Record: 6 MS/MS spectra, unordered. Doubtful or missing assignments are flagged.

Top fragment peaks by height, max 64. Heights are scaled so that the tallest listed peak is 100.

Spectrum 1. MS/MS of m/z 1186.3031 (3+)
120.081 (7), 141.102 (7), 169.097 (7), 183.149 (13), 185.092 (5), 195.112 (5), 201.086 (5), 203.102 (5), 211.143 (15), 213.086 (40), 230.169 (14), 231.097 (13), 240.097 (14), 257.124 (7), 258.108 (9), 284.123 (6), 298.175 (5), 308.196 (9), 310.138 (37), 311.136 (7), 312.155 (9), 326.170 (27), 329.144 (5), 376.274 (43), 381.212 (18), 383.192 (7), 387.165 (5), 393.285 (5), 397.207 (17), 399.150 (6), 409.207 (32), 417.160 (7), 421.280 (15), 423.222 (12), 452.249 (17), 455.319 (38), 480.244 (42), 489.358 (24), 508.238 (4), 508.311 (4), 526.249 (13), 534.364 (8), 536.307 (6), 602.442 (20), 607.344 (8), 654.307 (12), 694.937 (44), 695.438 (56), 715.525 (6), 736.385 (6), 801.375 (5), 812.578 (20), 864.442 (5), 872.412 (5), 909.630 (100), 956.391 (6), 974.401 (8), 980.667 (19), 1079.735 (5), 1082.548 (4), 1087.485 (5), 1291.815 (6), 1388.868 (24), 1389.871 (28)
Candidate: TEADTEQQALPLPDLAEQFAPPDVAPPLLIK[TMT6plex] [0.90]
Modifications: a TMT 6/10/11-plex tag on K31
Precursor mass error: -1.1 ppm
Matched intensity: 91%
Backbone bonds with an ion: 14 of 30
Organism: Mus musculus
Order taken from the database: T1-E2, A3-D4, T5-A9, P11-A20, P22-D23
Peak assignments:
120.081 7 immonium F
141.102 7 internal AP-CO
169.097 7 internal AP
183.149 13 internal LP-CO
185.092 5 n/a
195.112 5 internal PP
201.086 5 internal EA
203.102 5 a2
211.143 15 internal LP
213.086 40 b2-H2O
230.169 14 whole tag
231.097 13 b2
240.097 14 internal EQ-H2O
257.124 7 internal QQ
258.108 9 internal EQ
284.123 6 b3-H2O
298.175 5 n/a
308.196 9 internal PLP
310.138 37 internal PPD
311.136 7 internal AEQ-H2O
312.155 9 internal PDV
326.170 27 internal LPD
329.144 5 internal AEQ
376.274 43 y1
381.212 18 n/a
383.192 7 internal PDVA
387.165 5 n/a
393.285 5 n/a
397.207 17 internal PDLA
399.150 6 b4-H2O
409.207 32 internal PPDV
417.160 7 b4
421.280 15 internal LPLP
423.222 12 internal PLPD
452.249 17 n/a
455.319 38 y6 2+
480.244 42 internal PPDVA
489.358 24 y2
508.238 4 n/a
508.311 4 n/a
526.249 13 internal PDLAE
534.364 8 internal PPLLI
536.307 6 internal PLPDL
602.442 20 y3
607.344 8 internal PLPDLA
654.307 12 internal PDLAEQ
694.937 44 y11 2+
695.438 56 y11 2+ 13C
715.525 6 y4
736.385 6 n/a
801.375 5 n/a
812.578 20 y5
864.442 5 n/a
872.412 5 n/a
909.630 100 y6
956.391 6 b9-H2O
974.401 8 b9
980.667 19 y7
1079.735 5 y8
1082.548 4 n/a
1087.485 5 b10
1291.815 6 y10
1388.868 24 y11
1389.871 28 y11 13C

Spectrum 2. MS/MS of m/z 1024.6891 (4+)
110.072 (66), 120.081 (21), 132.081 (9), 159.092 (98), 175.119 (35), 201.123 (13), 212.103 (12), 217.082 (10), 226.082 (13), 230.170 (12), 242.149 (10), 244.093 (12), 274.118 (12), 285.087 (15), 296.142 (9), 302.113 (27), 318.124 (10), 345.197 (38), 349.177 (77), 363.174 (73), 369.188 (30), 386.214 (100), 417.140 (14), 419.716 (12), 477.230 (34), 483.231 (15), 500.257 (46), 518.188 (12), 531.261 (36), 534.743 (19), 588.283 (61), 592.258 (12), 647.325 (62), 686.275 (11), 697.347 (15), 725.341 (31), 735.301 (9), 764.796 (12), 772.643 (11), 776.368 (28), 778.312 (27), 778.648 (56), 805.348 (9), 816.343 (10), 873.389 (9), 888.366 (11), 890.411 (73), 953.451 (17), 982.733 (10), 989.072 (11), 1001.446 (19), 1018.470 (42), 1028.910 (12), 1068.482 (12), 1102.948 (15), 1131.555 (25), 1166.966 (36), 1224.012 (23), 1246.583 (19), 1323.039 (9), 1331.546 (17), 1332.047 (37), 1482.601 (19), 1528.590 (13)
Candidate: [TMT6plex]-DGEGHLDDDDDDERENFEITDWDLQNEFNPNR selected as M+2 [0.98]
Modifications: a TMT 6/10/11-plex tag on the N-terminus
Matched intensity: 85%
Backbone bonds with an ion: 22 of 31
Organism: Mus musculus
Order taken from the database: G2-E3, E13-N16, I19-D21, P30-N31
Peak assignments:
110.072 66 immonium H
120.081 21 immonium F
132.081 9 n/a
159.092 98 immonium W
175.119 35 y1
201.123 13 n/a
212.103 12 internal NP
217.082 10 internal TD
226.082 13 internal EN-H2O
230.170 12 whole tag
242.149 10 internal LQ
244.093 12 internal EN
274.118 12 internal DW-CO
285.087 15 n/a
296.142 9 n/a
302.113 27 internal DW
318.124 10 n/a
345.197 38 b1
349.177 77 n/a
363.174 73 b5 2+
369.188 30 y3-NH3
386.214 100 y3
417.140 14 internal DWD
419.716 12 b6 2+
477.230 34 b7 2+
483.231 15 y4-NH3
500.257 46 y4
518.188 12 internal TDWD
531.261 36 b3
534.743 19 b8 2+
588.283 61 b4
592.258 12 b9 2+
647.325 62 y5
686.275 11 b16 3+
697.347 15 a5
725.341 31 b5
735.301 9 b17 3+
764.796 12 b12 2+
772.643 11 n/a
776.368 28 y6
778.312 27 b18 3+
778.648 56 b18 3+ 13C
805.348 9 n/a
816.343 10 n/a
873.389 9 y7-NH3
888.366 11 n/a
890.411 73 y7
953.451 17 b7
982.733 10 n/a
989.072 11 n/a
1001.446 19 y8-NH3
1018.470 42 y8
1028.910 12 b16 2+
1068.482 12 b8
1102.948 15 n/a
1131.555 25 y9
1166.966 36 b18 2+
1224.012 23 n/a
1246.583 19 y10
1323.039 9 b21-NH3 2+
1331.546 17 b21 2+
1332.047 37 b21 2+ 13C
1482.601 19 n/a
1528.590 13 b12

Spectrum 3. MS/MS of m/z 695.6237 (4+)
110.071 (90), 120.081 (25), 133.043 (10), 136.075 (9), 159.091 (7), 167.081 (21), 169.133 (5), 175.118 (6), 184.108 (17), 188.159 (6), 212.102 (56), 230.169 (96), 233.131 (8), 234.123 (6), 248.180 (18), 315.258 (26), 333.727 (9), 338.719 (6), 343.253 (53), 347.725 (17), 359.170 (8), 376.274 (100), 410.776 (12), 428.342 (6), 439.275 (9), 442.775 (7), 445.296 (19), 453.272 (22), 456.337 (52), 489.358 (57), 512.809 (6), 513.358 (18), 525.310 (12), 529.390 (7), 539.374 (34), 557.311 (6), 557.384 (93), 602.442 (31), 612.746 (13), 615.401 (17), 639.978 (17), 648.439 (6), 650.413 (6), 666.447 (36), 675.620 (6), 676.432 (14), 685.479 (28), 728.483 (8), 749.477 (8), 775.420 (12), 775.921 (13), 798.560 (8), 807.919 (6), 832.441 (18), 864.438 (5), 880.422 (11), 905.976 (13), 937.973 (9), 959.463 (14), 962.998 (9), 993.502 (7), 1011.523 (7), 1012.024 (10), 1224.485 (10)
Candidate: [TMT6plex]-IITHPNFNGNTLDNDIM[Oxidation]LIK[TMT6plex] and a sodium ion in place of a proton (+21.982 Da), position not fixed by the fragments [0.90]
Organism: Sus scrofa
Peak assignments:
110.071 90 immonium H
120.081 25 immonium F
133.043 10 n/a
136.075 9 n/a
159.091 7 n/a
167.081 21 n/a
169.133 5 n/a
175.118 6 n/a
184.108 17 internal PN-CO
188.159 6 n/a
212.102 56 internal PN
230.169 96 whole tag
233.131 8 n/a
234.123 6 n/a
248.180 18 n/a
315.258 26 a1
333.727 9 n/a
338.719 6 b4-H2O 2+
343.253 53 b1
347.725 17 b4 2+
359.170 8 internal PNF
376.274 100 y1
410.776 12 n/a
428.342 6 a2
439.275 9 n/a
442.775 7 n/a
445.296 19 n/a
453.272 22 b6 2+
456.337 52 b2
489.358 57 y2
512.809 6 n/a
513.358 18 n/a
525.310 12 y7-CH4SO 2+
529.390 7 a3
539.374 34 b3-H2O
557.311 6 y7 2+
557.384 93 b3
602.442 31 y3
612.746 13 n/a
615.401 17 n/a
639.978 17 n/a
648.439 6 n/a
650.413 6 n/a
666.447 36 n/a
675.620 6 n/a
676.432 14 b4-H2O
685.479 28 y4-CH4SO
728.483 8 n/a
749.477 8 y4
775.420 12 n/a
775.921 13 n/a
798.560 8 y5-CH4SO
807.919 6 n/a
832.441 18 y13-CH4SO 2+
864.438 5 y13 2+
880.422 11 n/a
905.976 13 y14-CH4SO 2+
937.973 9 y14 2+
959.463 14 b15 2+
962.998 9 n/a
993.502 7 n/a
1011.523 7 n/a
1012.024 10 n/a
1224.485 10 n/a

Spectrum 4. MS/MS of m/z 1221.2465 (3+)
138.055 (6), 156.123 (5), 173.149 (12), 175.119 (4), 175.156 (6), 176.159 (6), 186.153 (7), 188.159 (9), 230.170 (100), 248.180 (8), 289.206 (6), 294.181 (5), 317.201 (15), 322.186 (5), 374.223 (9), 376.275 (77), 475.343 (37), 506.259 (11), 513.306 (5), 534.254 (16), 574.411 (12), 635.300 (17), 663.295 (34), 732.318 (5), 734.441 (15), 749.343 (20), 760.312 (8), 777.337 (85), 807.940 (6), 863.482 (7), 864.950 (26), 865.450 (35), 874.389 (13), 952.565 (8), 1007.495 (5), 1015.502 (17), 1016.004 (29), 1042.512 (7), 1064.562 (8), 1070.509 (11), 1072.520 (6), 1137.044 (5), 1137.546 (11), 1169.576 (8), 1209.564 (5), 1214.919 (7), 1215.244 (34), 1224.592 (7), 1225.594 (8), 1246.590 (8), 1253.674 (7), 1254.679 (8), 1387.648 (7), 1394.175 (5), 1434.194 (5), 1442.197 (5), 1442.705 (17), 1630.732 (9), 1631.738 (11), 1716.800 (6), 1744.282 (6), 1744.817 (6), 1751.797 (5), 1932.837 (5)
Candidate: [TMT6plex]-SGC[Carbamidomethyl]ENPPVVSK[TMT6plex]DWDNEYC[Carbamidomethyl]SNEC[Carbamidomethyl]VVK[TMT6plex] selected as M+2 [0.95]
Modifications: a TMT 6/10/11-plex tag on the N-terminus, carbamidomethylation on C3, a TMT 6/10/11-plex tag on K11, carbamidomethylation on C18, carbamidomethylation on C22 and a TMT 6/10/11-plex tag on K25
Matched intensity: 78%
Backbone bonds with an ion: 19 of 24
Organism: Mus musculus
Order taken from the database: P7-V8, S10-D12, W13-D14, S19-N20
Peak assignments:
138.055 6 n/a
156.123 5 n/a
173.149 12 n/a
175.119 4 n/a
175.156 6 n/a
176.159 6 n/a
186.153 7 n/a
188.159 9 n/a
230.170 100 whole tag
248.180 8 n/a
289.206 6 a1
294.181 5 internal PPV
317.201 15 b1
322.186 5 n/a
374.223 9 b2
376.275 77 y1
475.343 37 y2
506.259 11 a3
513.306 5 n/a
534.254 16 b3
574.411 12 y3
635.300 17 a4
663.295 34 b4
732.318 5 n/a
734.441 15 y4
749.343 20 a5
760.312 8 b5-NH3
777.337 85 b5
807.940 6 n/a
863.482 7 y5
864.950 26 b12 2+
865.450 35 b12 2+ 13C
874.389 13 b6
952.565 8 n/a
1007.495 5 n/a
1015.502 17 b14 2+
1016.004 29 b14 2+ 13C
1042.512 7 a8
1064.562 8 y7
1070.509 11 b8
1072.520 6 b15 2+
1137.044 5 b16 2+
1137.546 11 b16 2+ 13C
1169.576 8 b9
1209.564 5 b17-H2O 2+
1214.919 7 n/a
1215.244 34 n/a
1224.592 7 y8
1225.594 8 y8 13C
1246.590 8 n/a
1253.674 7 n/a
1254.679 8 n/a
1387.648 7 y9
1394.175 5 n/a
1434.194 5 n/a
1442.197 5 y20 2+
1442.705 17 y20 2+ 13C
1630.732 9 y11
1631.738 11 y11 13C
1716.800 6 n/a
1744.282 6 n/a
1744.817 6 n/a
1751.797 5 n/a
1932.837 5 n/a

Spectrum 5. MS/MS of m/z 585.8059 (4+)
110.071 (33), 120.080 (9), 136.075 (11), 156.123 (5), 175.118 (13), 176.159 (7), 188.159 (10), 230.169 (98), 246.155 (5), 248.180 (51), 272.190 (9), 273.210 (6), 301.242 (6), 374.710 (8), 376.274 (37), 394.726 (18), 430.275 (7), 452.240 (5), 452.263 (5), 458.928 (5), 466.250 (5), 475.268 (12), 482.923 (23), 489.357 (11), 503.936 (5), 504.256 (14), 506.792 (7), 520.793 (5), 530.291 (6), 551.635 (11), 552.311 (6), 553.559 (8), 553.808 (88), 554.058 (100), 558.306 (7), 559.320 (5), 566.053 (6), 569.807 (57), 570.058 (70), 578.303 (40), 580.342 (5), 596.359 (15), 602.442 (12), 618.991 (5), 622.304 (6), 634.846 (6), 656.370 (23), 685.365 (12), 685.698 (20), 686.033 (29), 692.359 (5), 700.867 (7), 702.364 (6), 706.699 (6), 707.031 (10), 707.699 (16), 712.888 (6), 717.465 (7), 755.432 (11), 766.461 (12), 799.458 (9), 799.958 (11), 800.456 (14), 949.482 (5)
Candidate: [TMT6plex]-SSAM[Oxidation]PVMK[TMT6plex]DDAVGYK[TMT6plex] plus a potassium ion in place of a proton (+37.956 Da), site not determined [0.35]; something else [0.65]
Peak assignments:
110.071 33 n/a
120.080 9 n/a
136.075 11 immonium Y
156.123 5 n/a
175.118 13 n/a
176.159 7 n/a
188.159 10 n/a
230.169 98 whole tag
246.155 5 n/a
248.180 51 n/a
272.190 9 n/a
273.210 6 n/a
301.242 6 n/a
374.710 8 n/a
376.274 37 y1
394.726 18 n/a
430.275 7 n/a
452.240 5 n/a
452.263 5 n/a
458.928 5 n/a
466.250 5 n/a
475.268 12 b3
482.923 23 n/a
489.357 11 n/a
503.936 5 n/a
504.256 14 n/a
506.792 7 n/a
520.793 5 n/a
530.291 6 n/a
551.635 11 n/a
552.311 6 n/a
553.559 8 n/a
553.808 88 n/a
554.058 100 n/a
558.306 7 b4-CH4SO
559.320 5 n/a
566.053 6 n/a
569.807 57 n/a
570.058 70 n/a
578.303 40 n/a
580.342 5 n/a
596.359 15 y3
602.442 12 n/a
618.991 5 n/a
622.304 6 b4
634.846 6 n/a
656.370 23 n/a
685.365 12 n/a
685.698 20 n/a
686.033 29 n/a
692.359 5 n/a
700.867 7 n/a
702.364 6 n/a
706.699 6 n/a
707.031 10 n/a
707.699 16 n/a
712.888 6 n/a
717.465 7 n/a
755.432 11 n/a
766.461 12 y5
799.458 9 n/a
799.958 11 n/a
800.456 14 n/a
949.482 5 n/a

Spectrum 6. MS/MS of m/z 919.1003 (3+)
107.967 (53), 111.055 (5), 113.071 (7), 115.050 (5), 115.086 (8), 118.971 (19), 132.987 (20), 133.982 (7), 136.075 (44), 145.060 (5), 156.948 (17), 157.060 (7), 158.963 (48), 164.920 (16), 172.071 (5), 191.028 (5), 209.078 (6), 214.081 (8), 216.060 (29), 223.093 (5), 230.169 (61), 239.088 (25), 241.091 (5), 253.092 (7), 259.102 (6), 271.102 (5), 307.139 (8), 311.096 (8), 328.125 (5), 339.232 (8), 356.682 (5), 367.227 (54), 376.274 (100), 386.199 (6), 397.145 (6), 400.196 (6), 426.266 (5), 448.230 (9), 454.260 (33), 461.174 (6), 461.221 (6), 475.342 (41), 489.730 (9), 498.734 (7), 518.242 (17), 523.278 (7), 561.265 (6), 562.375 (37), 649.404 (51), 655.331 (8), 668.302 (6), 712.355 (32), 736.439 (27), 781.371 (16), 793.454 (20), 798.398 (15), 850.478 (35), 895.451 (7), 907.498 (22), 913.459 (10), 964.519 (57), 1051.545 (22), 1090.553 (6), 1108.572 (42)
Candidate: [TMT6plex]-GGSGFSAGSSQGGM[Oxidation]SFGSGGGSGSSVK[TMT6plex] [0.90]
Modifications: a TMT 6/10/11-plex tag on the N-terminus, oxidation on M14 and a TMT 6/10/11-plex tag on K27
Precursor mass error: -4.7 ppm
Matched intensity: 42%
Backbone bonds with an ion: 10 of 26
Organism: Mus musculus
Termini: one end was not made by the enzyme
Order taken from the database: G1-F16, S22-G23
Peak assignments:
107.967 53 n/a
111.055 5 n/a
113.071 7 n/a
115.050 5 n/a
115.086 8 n/a
118.971 19 n/a
132.987 20 n/a
133.982 7 n/a
136.075 44 n/a
145.060 5 n/a
156.948 17 n/a
157.060 7 n/a
158.963 48 n/a
164.920 16 n/a
172.071 5 internal GGG
191.028 5 n/a
209.078 6 n/a
214.081 8 n/a
216.060 29 n/a
223.093 5 n/a
230.169 61 whole tag
239.088 25 n/a
241.091 5 n/a
253.092 7 n/a
259.102 6 internal GSGG
271.102 5 n/a
307.139 8 n/a
311.096 8 n/a
328.125 5 n/a
339.232 8 n/a
356.682 5 n/a
367.227 54 n/a
376.274 100 y1
386.199 6 n/a
397.145 6 n/a
400.196 6 n/a
426.266 5 n/a
448.230 9 n/a
454.260 33 n/a
461.174 6 n/a
461.221 6 n/a
475.342 41 y2
489.730 9 n/a
498.734 7 n/a
518.242 17 n/a
523.278 7 n/a
561.265 6 n/a
562.375 37 y3
649.404 51 y4
655.331 8 n/a
668.302 6 n/a
712.355 32 n/a
736.439 27 n/a
781.371 16 n/a
793.454 20 y6
798.398 15 n/a
850.478 35 y7
895.451 7 n/a
907.498 22 y8
913.459 10 n/a
964.519 57 y9
1051.545 22 y10
1090.553 6 y11-H2O
1108.572 42 y11

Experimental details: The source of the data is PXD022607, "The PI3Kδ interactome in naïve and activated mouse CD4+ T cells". Sample species: Mus musculus. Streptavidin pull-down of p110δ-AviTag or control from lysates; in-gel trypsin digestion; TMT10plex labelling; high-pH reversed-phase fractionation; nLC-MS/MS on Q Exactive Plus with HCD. The sample: material: CD4+ T cell blasts; extract: streptavidin affinity purification; mixed: p110δ-AviTag vs control pull-down, unstimulated vs TCR-stimulated. For digestion, trypsin was used. Instrument: Q Exactive Plus, HCD.